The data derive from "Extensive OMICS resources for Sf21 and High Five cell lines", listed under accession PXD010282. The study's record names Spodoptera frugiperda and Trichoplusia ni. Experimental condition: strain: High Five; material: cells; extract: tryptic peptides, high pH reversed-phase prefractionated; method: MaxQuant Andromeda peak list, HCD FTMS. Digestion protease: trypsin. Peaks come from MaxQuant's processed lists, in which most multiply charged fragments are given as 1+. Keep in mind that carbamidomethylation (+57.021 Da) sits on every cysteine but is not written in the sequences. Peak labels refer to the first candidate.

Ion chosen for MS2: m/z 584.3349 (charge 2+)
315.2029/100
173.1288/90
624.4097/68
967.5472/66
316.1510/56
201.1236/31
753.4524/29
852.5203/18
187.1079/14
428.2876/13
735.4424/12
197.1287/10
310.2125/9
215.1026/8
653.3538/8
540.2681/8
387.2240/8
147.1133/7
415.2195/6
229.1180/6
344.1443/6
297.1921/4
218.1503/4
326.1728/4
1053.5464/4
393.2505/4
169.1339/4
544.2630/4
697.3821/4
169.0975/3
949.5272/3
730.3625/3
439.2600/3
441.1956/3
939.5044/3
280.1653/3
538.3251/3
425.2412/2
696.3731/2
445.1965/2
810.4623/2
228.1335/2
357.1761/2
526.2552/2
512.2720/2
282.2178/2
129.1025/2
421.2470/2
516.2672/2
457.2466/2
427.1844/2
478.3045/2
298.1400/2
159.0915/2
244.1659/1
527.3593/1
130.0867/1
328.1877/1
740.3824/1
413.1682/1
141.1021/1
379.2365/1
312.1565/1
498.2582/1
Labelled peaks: y1 +K (147.1133) | y2 +A (218.1503) | y3 +P (315.2029) | y4 +I (428.2876) | y5 +V (527.3593) | y6 +P (624.4097) | y7 +E (753.4524) | y8 +V (852.5203) | y9 +D (967.5472) | b2 +SL (201.1236) | b3 +D (316.1510) | b4 +V (415.2195) | b5 +E (544.2630) | b7 +PV (740.3824) | y1-18 (129.1025) | y1-17 (130.0867) | y3-18 (297.1921) | y7-18 (735.4424) | b3-18 (298.1400) | b5-18 (526.2552) | a2 (173.1288) | a4 (387.2240) | a5 (516.2672) | PA-28 internal (141.1021) | PA internal (169.0975) | PV-28 internal (169.1339) | DV-28 internal (187.1079) | PV internal (197.1287) | DV internal (215.1026) | LD internal (229.1180) | PVI internal (310.2125) | VEP internal (326.1728) | LDV internal (328.1877) | DVE internal (344.1443) | VEPV internal (425.2412) | DVEP internal (441.1956) | PVIPA internal (478.3045)
Likeliest peptide: SLDVEPVIPAK
Probability: 0.99
Elemental formula: C53H90N12O17
Theoretical neutral mass: 1166.6547 Da
Mass error: +0.5 ppm
Explained intensity: 89%
Bonds covered: 9 of 10
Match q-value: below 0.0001
Observed mass: 1166.655 Da
Residues whose order the peaks leave open: S1-L2